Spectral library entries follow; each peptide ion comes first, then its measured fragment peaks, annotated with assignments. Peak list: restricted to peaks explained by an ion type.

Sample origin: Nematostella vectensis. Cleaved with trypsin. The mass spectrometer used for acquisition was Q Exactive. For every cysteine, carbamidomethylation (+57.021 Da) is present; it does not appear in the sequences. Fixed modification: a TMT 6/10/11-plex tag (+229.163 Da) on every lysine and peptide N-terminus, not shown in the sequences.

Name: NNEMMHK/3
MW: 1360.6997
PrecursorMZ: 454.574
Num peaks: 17
102.055 14 imm E
104.053 36 imm M
110.071 50 imm H
230.169 100 intact tag
269.105 2 internal MH
344.212 6 b(1)
376.274 46 y(1)
430.259 2 a(2)
458.254 21 b(2)
513.332 53 y(2)
559.300 7 a(3)
587.296 45 b(3)
644.372 8 y(3)
690.340 5 a(4)
718.335 25 b(4)
775.408 2 y(4)
849.374 7 b(5)
Certainty: near certain, 99%

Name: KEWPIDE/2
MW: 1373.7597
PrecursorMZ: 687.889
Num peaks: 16
183.149 9 internal PI-CO
211.143 8 internal PI
230.169 19 intact tag
245.077 2 y(2)-H2O
263.086 3 y(2)
326.170 3 internal PID
473.223 15 y(4)
500.304 22 b(4)^2+
587.427 5 b(1)
659.301 5 y(5)
678.879 10 parent-H2O^2+
716.468 12 b(2)
874.554 6 a(3)
902.547 15 b(3)
1112.683 49 b(5)
1227.710 100 b(6)
Certainty: near certain, 99%

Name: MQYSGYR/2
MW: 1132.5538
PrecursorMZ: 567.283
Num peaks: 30
101.071 5 imm Q
112.087 15 imm R-NH3
136.075 90 imm Y
158.092 30 y(1)-NH3
175.118 71 y(1)
193.096 14 internal GY-CO
221.091 5 internal GY
230.169 100 intact tag
292.128 4 internal QY
321.154 14 y(2)-NH3
333.214 16 a(1)
361.209 24 b(1)
378.175 10 y(3)-NH3
395.202 5 y(3)
461.273 5 a(2)
465.207 6 y(4)-NH3
482.233 6 y(4)
489.267 37 b(2)
624.335 10 a(3)
628.270 5 y(5)-NH3
645.296 10 y(5)
652.329 21 b(3)
711.365 6 a(4)
721.350 3 b(4)-H2O
739.360 21 b(4)
756.327 6 y(6)-NH3
768.387 5 a(5)
773.353 19 y(6)
778.371 8 b(5)-H2O
796.381 48 b(5)
Certainty: near certain, 99%

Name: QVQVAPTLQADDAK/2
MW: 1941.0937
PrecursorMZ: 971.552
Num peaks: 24
228.133 5 internal VQ
230.169 100 intact tag
330.232 16 a(1)
358.227 60 b(1)
376.274 38 y(1)
429.300 12 a(2)
447.311 66 y(2)
457.295 37 b(2)
557.356 9 a(3)
562.337 30 y(3)
585.353 71 b(3)
656.426 12 a(4)
677.365 9 y(4)
684.420 54 b(4)
755.457 58 b(5)
876.458 19 y(6)
989.543 6 y(7)
1187.642 52 y(9)
1258.677 29 y(10)
1357.746 10 y(11)
1468.780 6 y(12)-NH3
1485.797 7 y(12)
1495.797 7 b(12)
1584.871 8 y(13)
Certainty: near certain, 99%

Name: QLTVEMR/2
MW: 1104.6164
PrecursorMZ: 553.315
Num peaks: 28
101.071 3 imm Q
102.055 12 imm E
104.053 15 imm M
112.087 10 imm R-NH3
157.108 3 y(1)-H2O
158.092 23 y(1)-NH3
175.118 67 y(1)
201.122 2 internal TV
229.117 3 internal VE
230.169 49 intact tag
289.132 16 y(2)-NH3
306.158 100 y(2)
330.164 2 internal TVE
330.233 14 a(1)
358.227 30 b(1)
418.173 3 y(3)-NH3
435.199 3 y(3)
443.315 4 a(2)
471.311 20 b(2)
534.267 3 y(4)
572.359 38 b(3)
635.316 9 y(5)
643.432 5 a(4)
653.416 10 b(4)-H2O
671.426 30 b(4)
748.399 16 y(6)
772.475 9 a(5)
800.469 56 b(5)
Certainty: near certain, 99%